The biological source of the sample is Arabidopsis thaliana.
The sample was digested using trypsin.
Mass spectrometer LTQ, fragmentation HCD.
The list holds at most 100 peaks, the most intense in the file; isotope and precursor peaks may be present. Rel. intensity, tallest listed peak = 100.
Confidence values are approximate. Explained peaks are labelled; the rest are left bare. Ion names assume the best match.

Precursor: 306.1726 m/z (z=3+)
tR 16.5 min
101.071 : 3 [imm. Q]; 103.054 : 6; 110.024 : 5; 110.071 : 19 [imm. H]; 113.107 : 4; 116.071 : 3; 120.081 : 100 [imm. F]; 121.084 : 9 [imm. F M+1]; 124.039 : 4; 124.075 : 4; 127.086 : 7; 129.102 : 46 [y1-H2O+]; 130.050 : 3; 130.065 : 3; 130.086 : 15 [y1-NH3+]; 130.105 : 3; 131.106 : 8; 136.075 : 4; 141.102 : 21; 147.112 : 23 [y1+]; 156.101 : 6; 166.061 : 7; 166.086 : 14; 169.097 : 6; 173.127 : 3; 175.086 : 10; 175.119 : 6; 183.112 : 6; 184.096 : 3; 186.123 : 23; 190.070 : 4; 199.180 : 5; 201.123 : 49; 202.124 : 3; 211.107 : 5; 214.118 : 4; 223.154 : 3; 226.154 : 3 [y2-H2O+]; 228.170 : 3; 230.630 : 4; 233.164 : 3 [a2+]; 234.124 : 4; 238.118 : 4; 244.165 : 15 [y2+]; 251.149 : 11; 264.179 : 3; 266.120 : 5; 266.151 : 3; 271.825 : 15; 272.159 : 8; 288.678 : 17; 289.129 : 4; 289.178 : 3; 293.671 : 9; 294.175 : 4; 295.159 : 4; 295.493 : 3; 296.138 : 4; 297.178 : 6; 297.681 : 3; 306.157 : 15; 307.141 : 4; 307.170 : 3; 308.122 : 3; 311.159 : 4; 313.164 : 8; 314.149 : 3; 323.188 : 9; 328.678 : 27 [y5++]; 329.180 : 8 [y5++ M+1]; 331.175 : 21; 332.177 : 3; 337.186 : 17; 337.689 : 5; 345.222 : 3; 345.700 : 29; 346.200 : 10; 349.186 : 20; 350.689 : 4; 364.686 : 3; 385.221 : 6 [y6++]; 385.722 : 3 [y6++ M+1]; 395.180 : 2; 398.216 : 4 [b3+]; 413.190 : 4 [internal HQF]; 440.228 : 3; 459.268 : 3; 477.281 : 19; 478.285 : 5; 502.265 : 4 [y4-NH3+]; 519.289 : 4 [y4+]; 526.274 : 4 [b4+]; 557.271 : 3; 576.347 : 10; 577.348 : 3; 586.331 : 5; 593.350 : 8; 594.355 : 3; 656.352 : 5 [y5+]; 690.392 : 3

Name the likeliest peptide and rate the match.
* FIHQFPK	confident, 99%

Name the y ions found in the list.
y1, y2, y4, y5 and y6.

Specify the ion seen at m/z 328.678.
Peak at m/z 328.678, assigned y5++: the last 5 residues (HQFPK), charge 2+.

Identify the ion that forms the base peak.
The peak at m/z 120.081 is assigned to imm. F, which represents the immonium ion of phenylalanine.